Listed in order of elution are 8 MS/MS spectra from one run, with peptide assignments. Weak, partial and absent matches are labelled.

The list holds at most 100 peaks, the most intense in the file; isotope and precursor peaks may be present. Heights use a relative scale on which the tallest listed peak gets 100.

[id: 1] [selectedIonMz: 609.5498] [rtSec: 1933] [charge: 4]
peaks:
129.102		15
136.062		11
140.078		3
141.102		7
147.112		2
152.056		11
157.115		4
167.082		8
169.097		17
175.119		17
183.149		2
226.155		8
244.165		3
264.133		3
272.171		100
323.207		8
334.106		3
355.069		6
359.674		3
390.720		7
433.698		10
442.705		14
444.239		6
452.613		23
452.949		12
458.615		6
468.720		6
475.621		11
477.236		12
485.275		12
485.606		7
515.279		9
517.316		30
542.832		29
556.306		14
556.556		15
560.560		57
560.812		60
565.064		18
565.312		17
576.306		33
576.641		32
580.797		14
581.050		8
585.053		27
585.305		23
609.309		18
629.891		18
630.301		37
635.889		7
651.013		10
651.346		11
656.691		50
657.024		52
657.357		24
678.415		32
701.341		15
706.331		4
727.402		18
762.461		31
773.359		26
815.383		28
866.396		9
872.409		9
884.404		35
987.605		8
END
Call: RVGMADANS[Phospho]PPKPLSKPRT[Phospho]PR, probability 0.85; or RVGMADANS[Phospho]PPKPLS[Phospho]KPRTPR, probability 0.15
Bond coverage: 9 of 20
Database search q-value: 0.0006
Protein's organism: Homo sapiens
Annotation, taking the likeliest candidate:
175.119 y1
272.171 y2
323.207 internal PPK
442.705 b9-H3PO4++
444.239 b4
485.275 y12+++
485.606 y12+++ iso1
515.279 b5
517.316 y9-H3PO4++
585.053 p-H3PO4++++
585.305 p-H3PO4++++ iso1
629.891 y11-H3PO4++
630.301 b6
678.415 y12-H3PO4++
701.341 b7
706.331 y5
727.402 y12++
815.383 b8
884.404 b9-H3PO4

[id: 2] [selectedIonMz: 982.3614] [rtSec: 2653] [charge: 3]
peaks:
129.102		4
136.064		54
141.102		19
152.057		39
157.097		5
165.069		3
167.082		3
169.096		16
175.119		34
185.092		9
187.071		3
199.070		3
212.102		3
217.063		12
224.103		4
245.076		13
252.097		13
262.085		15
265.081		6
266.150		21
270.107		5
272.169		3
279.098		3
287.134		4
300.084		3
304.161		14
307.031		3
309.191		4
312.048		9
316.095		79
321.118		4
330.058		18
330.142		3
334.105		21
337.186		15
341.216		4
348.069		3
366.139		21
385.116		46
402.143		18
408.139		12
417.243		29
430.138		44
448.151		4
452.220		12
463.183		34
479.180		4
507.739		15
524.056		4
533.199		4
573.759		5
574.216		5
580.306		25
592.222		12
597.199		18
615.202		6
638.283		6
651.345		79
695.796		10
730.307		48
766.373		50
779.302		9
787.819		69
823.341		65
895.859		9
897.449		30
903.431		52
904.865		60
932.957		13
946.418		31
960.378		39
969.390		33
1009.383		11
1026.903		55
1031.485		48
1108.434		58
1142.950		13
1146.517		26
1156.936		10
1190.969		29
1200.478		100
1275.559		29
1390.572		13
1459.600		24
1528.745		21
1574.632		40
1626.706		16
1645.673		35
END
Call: EGM[Oxidation]NPSYDEYADS[Phospho]DEDQHDAYLER, probability 0.99
Bond coverage: 15 of 23
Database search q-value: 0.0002
Protein's organism: Homo sapiens
Annotation:
157.097 internal PS-CO
167.082 internal PS-H2O
175.119 y1
185.092 internal PS
187.071 b2
212.102 internal NP
245.076 internal DE
262.085 internal M[Oxidation]N
270.107 b3-CH4SO
279.098 internal YD
287.134 y2-NH3
304.161 y2
316.095 b3-H2O
334.105 b3
408.139 internal YDE
417.243 y3
430.138 b4-H2O
448.151 b4
452.220 y7++
463.183 internal PSYD
507.739 y8-NH3++
573.759 y9++
580.306 y4
592.222 internal PSYDE
615.202 b6-NH3
638.283 y10++
651.345 y5
695.796 y11++
730.307 y12-H3PO4++
766.373 y6
779.302 y12++
787.819 y13-H3PO4++
823.341 y14-H3PO4++
903.431 y7
904.865 y15-H3PO4++
969.390 y16-H3PO4++
1009.383 y16-H2O++
1026.903 y17-H3PO4++
1031.485 y8
1108.434 y18-H3PO4++
1146.517 y9
1200.478 y20-H3PO4++
1275.559 y10
1390.572 y11
1459.600 y12-H3PO4
1574.632 y13-H3PO4
1645.673 y14-H3PO4

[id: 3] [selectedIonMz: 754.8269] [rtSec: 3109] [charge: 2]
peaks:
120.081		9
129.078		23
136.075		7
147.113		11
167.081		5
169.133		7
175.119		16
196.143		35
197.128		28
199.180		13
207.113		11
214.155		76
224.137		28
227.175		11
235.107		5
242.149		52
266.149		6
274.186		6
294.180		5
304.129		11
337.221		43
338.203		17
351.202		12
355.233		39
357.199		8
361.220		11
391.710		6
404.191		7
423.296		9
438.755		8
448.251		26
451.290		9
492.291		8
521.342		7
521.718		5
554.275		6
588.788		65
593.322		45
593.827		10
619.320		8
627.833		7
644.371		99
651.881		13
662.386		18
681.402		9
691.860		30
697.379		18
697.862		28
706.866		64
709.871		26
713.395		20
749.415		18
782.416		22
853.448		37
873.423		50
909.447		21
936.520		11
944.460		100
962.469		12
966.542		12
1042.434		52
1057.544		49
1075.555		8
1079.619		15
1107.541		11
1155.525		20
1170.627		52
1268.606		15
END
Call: AYS[Phospho]PTC[Carbamidomethyl]SPTLGFK, probability 0.99
Bond coverage: 8 of 12
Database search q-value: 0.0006
Protein's organism: Homo sapiens
Annotation:
120.081 Imm-F
136.075 Imm-Y
147.113 y1
207.113 a2
235.107 b2
294.180 y2
304.129 b3-H3PO4
351.202 y3
554.275 y10++
588.788 y11-H3PO4++
644.371 y6-H2O
662.386 y6
749.415 y7
909.447 y8
1107.541 y10

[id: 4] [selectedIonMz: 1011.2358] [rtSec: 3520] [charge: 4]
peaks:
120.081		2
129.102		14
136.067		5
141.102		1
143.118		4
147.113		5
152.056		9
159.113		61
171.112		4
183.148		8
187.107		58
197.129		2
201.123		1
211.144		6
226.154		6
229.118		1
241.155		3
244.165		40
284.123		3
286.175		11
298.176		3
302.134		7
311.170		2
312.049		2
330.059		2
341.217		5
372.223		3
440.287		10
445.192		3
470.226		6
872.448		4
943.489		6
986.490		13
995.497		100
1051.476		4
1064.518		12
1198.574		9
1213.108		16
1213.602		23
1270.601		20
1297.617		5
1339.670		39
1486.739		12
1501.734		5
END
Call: SVVSDLEADDVKGSVPLSSS[Phospho]PPATHFPDETEITNPVPK, probability 0.55; or SVVSDLEADDVKGSVPLS[Phospho]SSPPATHFPDETEITNPVPK, probability 0.20; or SVVSDLEADDVKGSVPLSS[Phospho]SPPATHFPDETEITNPVPK, probability 0.10; or other, probability 0.15
Protein's organism: Homo sapiens
Annotation, taking the likeliest candidate:
120.081 Imm-F
129.102 y1-H2O
147.113 y1
159.113 a2
183.148 internal PL-CO
187.107 b2
197.129 internal VP
201.123 internal LS
211.144 internal PL
226.154 y2-H2O
229.118 internal DL
244.165 y2
284.123 internal VSD-H2O
286.175 b3
298.176 internal PLS
302.134 internal VSD
311.170 internal NPV
372.223 internal VKGS
440.287 y4
445.192 internal SDLE
470.226 b5-H2O
986.490 y18-H2O++
995.497 y18++
1297.617 b13-H2O
1339.670 y12
1486.739 y13
1501.734 b15

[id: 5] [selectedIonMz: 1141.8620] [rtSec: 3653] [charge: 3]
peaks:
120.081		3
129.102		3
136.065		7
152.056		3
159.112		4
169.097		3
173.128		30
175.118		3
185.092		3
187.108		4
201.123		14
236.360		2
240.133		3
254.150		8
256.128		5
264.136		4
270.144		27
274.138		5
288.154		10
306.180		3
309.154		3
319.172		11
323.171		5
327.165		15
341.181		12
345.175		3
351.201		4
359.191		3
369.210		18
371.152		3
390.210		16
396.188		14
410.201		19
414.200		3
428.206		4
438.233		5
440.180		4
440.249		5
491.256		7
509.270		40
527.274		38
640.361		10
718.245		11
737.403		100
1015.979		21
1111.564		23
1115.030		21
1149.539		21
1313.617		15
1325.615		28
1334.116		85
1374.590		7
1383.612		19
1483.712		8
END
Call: SISVSALPASDS[Phospho]PTPSFSEGLSDTC[Carbamidomethyl]IPLHASGR, probability 0.85; or other, probability 0.15
Bond coverage: 13 of 32
Protein's organism: Homo sapiens
Annotation:
120.081 Imm-F
159.112 internal SV-CO
169.097 internal PA
173.128 a2
175.118 y1
185.092 internal PS
187.108 internal SV
201.123 b2
256.128 internal PAS
264.136 y5++
270.144 b3-H2O
274.138 internal SVS
288.154 b3
319.172 y3
345.175 internal SVSA
369.210 y7++
371.152 internal PASD
390.210 y4
527.274 y5
737.403 y7
1015.979 y19++
1111.564 y10
1115.030 y21++
1149.539 y22-H3PO4++
1313.617 y12
1374.590 y26-H2O++
1383.612 y26++
1483.712 y14

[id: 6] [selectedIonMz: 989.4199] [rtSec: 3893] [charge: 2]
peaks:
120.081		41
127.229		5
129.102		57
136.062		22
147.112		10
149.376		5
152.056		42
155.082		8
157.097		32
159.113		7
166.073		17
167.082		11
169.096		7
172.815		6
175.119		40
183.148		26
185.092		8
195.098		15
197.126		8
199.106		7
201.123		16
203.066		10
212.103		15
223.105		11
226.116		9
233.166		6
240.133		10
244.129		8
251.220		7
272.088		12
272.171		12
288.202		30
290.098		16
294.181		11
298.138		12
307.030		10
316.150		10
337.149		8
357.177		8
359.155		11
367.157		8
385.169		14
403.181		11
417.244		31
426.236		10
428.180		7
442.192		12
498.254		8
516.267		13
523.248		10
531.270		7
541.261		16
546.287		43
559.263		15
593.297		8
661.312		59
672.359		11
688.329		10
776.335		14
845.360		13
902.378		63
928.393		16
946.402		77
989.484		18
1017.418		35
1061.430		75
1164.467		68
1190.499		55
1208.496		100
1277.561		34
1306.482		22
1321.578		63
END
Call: GVSDSLLFDTS[Phospho]DDEELR, probability 0.95; or GVSDSLLFDT[Phospho]SDDEELR, probability 0.05
Bond coverage: 10 of 16
Protein's organism: Homo sapiens
Annotation, taking the likeliest candidate:
120.081 Imm-F
129.102 a2
157.097 b2
175.119 y1
201.123 internal SL
203.066 internal SD
226.116 b3-H2O
244.129 b3
272.088 internal SDS-H2O
288.202 y2
290.098 internal SDS
298.138 internal DSL-H2O
316.150 internal DSL
359.155 b4
403.181 internal SDSL
417.244 y3
428.180 b5-H2O
541.261 b6-H2O
546.287 y4
661.312 y5
672.359 b7
776.335 y6
845.360 y7-H3PO4
946.402 y8-H3PO4
1061.430 y9-H3PO4
1208.496 y10-H3PO4
1306.482 y10
1321.578 y11-H3PO4

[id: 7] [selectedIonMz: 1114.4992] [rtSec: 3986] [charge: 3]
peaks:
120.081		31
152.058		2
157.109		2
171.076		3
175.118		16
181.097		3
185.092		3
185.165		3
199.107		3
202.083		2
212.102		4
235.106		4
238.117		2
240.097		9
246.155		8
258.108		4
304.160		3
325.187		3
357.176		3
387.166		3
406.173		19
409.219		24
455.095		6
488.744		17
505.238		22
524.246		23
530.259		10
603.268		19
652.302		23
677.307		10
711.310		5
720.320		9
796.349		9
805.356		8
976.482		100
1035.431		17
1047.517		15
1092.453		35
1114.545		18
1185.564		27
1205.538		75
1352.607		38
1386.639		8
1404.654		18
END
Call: [Gln->pyro-Glu]-QNPTVGSHC[Carbamidomethyl]AGLFSTSVLGGS[Phospho]SSAPNLQDYAR, probability 0.30; or [Gln->pyro-Glu]-QNPTVGSHC[Carbamidomethyl]AGLFSTSVLGGSS[Phospho]SAPNLQDYAR, probability 0.25; or [Gln->pyro-Glu]-QNPTVGSHC[Carbamidomethyl]AGLFSTSVLGGSSS[Phospho]APNLQDYAR, probability 0.20; or [Gln->pyro-Glu]-QNPTVGSHC[Carbamidomethyl]AGLFSTS[Phospho]VLGGSSSAPNLQDYAR, probability 0.05; or other, probability 0.20
Protein's organism: Homo sapiens
Annotation, taking the likeliest candidate:
120.081 Imm-F
157.109 y1-H2O
175.118 y1
181.097 internal PT-H2O
199.107 internal PT
212.102 internal NP
235.106 internal FS
246.155 y2
325.187 internal PNL
357.176 internal LQD
406.173 b4-H2O
409.219 y3
488.744 y8++
505.238 b5-H2O
524.246 y4
603.268 b12++
652.302 y5
711.310 b14-H2O++
720.320 b14++
805.356 b16-H2O++
976.482 y8
1035.431 b10
1047.517 y9
1092.453 b11
1205.538 b12
1352.607 b13
1404.654 y14-H3PO4

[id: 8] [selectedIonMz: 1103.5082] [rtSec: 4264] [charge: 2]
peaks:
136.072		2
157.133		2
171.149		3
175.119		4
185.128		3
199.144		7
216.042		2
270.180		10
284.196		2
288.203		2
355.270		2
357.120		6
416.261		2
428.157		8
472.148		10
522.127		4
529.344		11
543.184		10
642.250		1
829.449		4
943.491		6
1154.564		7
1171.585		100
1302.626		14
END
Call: VVALY[Phospho]DYMPMNANDLQLR, probability 0.85; or VVALYDY[Phospho]MPMNANDLQLR, probability 0.10
Bond coverage: 10 of 17
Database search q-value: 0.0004
Protein's organism: Homo sapiens
Annotation, taking the likeliest candidate:
157.133 internal AL-CO
171.149 a2
175.119 y1
185.128 internal AL
199.144 b2
216.042 Imm-Y(ph)
270.180 b3
284.196 internal VAL
288.203 y2
357.120 internal LY[Phospho]
416.261 y3
428.157 internal ALY[Phospho]
472.148 internal LY[Phospho]D
522.127 internal Y[Phospho]DY
529.344 y4
543.184 internal ALY[Phospho]D
829.449 y7
943.491 y8
1154.564 y10-NH3
1171.585 y10
1302.626 y11

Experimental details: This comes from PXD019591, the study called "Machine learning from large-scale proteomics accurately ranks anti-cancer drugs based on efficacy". The sample analysed here came from Homo sapiens. Sample conditions: material: cancer cell line. Proteins were proteolysed with trypsin. The peptides were measured on Q Exactive Plus.